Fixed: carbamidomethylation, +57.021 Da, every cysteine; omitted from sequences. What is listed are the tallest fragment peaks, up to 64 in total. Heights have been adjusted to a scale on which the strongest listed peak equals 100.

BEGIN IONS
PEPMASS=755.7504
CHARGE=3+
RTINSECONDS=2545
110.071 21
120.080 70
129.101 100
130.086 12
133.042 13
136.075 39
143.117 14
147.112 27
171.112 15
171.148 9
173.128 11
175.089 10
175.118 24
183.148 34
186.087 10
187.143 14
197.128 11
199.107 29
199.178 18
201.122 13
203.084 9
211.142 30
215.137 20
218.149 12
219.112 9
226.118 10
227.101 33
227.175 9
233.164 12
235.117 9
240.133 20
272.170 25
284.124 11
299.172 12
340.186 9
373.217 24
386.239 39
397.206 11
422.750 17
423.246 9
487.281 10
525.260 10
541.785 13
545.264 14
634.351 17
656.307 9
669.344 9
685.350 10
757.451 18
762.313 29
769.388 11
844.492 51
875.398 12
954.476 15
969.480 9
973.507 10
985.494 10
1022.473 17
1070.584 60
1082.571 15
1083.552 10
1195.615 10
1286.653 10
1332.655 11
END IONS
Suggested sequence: LPEGLQMGQKLPEPIFTPAAK (prob. 99%)
Modified residues: none
Formula: C104H169N25O29S
Mass error: +2.4 ppm
Cleavages seen: 13 of 20
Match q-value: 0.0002
Peak assignments:
120.08: F immonium
129.10: y1-H2O
130.09: y1-NH3
147.11: y1
183.15: a2
201.12: y2-NH3
211.14: b2
218.15: y2
240.13: internal PAA
284.12: internal PEG
299.17: internal GLQ
340.19: b3
386.24: y4
397.21: b4
422.75: y8++
487.28: y5
541.79: b10++
634.35: y6
656.31: internal PEGLQM
685.35: internal PEPIFT
769.39: b7
844.49: y8
954.48: b9
1070.58: y10
1082.57: b10

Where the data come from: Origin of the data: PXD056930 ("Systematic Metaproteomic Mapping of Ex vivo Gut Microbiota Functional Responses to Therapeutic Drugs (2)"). Sample details: organism: human gut metagenome; material: feces (ex vivo cultured gut microbiota). Enzymatic digestion was performed using trypsin. Fragmentation: HCD; instrument: Orbitrap Exploris 480.